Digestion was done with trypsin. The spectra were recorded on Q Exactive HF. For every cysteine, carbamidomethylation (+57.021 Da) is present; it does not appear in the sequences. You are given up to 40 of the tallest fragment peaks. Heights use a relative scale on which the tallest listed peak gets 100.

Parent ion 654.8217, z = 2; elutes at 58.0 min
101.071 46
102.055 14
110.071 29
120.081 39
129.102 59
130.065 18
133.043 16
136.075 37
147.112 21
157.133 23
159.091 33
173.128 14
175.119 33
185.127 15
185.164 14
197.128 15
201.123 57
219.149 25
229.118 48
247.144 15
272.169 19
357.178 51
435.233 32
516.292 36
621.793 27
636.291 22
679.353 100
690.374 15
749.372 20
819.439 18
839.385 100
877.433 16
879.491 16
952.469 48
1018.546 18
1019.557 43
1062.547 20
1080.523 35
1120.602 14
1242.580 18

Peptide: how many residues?
Residues: 10.

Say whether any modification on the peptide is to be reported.
No, there is none to report.

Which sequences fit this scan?
VEQICPFPYR
Probability correct: 99%

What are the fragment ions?
* 175.12 = y1
* 435.23 = y3
* 679.35 = y5
* 839.39 = y6
* 952.47 = y7
* 1080.52 = y8
* 229.12 = b2
* 357.18 = b3
* 201.12 = a2
* 101.07 = imm(Q)
* 102.06 = imm(E)
* 120.08 = imm(F)
* 133.04 = imm(C(cam))
* 136.08 = imm(Y)

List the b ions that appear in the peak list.
b2 and b3.

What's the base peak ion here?
The signal at m/z 679.353 is annotated y5: the last 5 residues (PFPYR), charge 1+.